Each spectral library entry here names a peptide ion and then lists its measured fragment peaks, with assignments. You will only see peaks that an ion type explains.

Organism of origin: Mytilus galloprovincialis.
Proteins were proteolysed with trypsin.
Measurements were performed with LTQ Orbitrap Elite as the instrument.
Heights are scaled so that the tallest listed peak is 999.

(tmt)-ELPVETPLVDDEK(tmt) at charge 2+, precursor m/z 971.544
230.17 [709] (intact tag)
326.17 [93] (internal PVE)
331.22 [398] (a1)
359.21 [999] (b1)
376.28 [167] (y1)
427.22 [56] (internal PVET)
444.30 [350] (a2)
472.30 [364] (b2)
505.32 [174] (y2)
569.35 [53] (b3)
620.34 [80] (y3)
735.37 [90] (y4)
769.47 [83] (a5)
797.46 [204] (b5)
834.44 [118] (y5)
880.49 [62] (b6-H2O)
898.51 [114] (b6)
1044.57 [85] (y7)
Confidence: 0.99

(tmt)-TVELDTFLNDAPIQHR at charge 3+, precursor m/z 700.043
110.07 [82] (immonium H)
120.08 [791] (immonium F)
158.09 [42] (y1-NH3)
175.12 [181] (y1)
183.15 [54] (internal PI-CO)
211.14 [29] (internal PI)
229.12 [36] (internal VE)
230.08 [79] (internal ND)
230.17 [134] (intact tag)
266.13 [28] (internal QH)
295.15 [123] (y2-NH3)
301.11 [31] (internal NDA)
312.18 [96] (y2)
331.22 [150] (b1)
339.20 [70] (internal PIQ)
343.16 [39] (internal LND)
402.29 [52] (a2)
423.21 [48] (y3-NH3)
430.29 [202] (b2)
440.24 [109] (y3)
531.33 [94] (a3)
536.29 [29] (y4-NH3)
553.32 [112] (y4)
559.33 [616] (b3)
633.35 [91] (y5-NH3)
644.42 [40] (a4)
650.37 [501] (y5)
672.41 [228] (b4)
704.39 [55] (y6-NH3)
721.41 [406] (y6)
787.44 [999] (b5)
836.44 [106] (y7)
860.49 [154] (a6)
870.48 [278] (b6-H2O)
888.49 [404] (b6)
933.45 [65] (y8-NH3)
950.48 [268] (y8)
1007.56 [103] (a7)
1017.54 [39] (b7-H2O)
1035.56 [108] (b7)
1046.53 [52] (y9-NH3)
1063.56 [119] (y9)
Confidence: 0.99